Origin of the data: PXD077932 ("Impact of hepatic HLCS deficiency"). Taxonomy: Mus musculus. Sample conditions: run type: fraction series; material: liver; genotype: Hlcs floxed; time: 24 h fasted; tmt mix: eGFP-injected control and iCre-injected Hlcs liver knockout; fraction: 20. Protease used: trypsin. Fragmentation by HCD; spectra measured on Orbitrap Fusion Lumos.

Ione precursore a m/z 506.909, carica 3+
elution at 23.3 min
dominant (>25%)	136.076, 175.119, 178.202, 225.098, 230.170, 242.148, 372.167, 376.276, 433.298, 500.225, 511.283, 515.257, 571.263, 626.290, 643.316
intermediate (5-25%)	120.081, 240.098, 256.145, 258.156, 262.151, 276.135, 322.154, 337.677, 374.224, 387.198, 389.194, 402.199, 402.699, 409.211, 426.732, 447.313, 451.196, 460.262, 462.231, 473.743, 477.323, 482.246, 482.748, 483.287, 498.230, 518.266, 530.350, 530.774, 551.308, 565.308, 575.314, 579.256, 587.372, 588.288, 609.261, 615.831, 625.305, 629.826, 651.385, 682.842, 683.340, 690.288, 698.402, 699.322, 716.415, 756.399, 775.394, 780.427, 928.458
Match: SHFQAQLQQEM[Oxidation]R
Posterior probability: 99%
Mods: oxidation on M11
Formula: C63H99N21O21S
Intensity explained: 29%
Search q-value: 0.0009
Source protein: GRIP and coiled-coil domain-containing protein 1 (Gcc1, Q9D4H2)
Residues whose order the peaks leave open: S1-H2, L7-Q8
Annotated peaks: y1 +R (175.119); y2 +M[Oxidation] (322.154); y3 +E (451.196); y4 +Q (579.256); b2 +SH (225.098); b3 +F (372.167); b4 +Q (500.225); b5 +A (571.263); b6 +Q (699.322); y2-CH4SO (258.156); y3-CH4SO (387.198); y4-CH4SO (515.257); y5-CH4SO (643.316); y5-NH3 (690.288); y6-CH4SO (756.399); imm. F (120.081)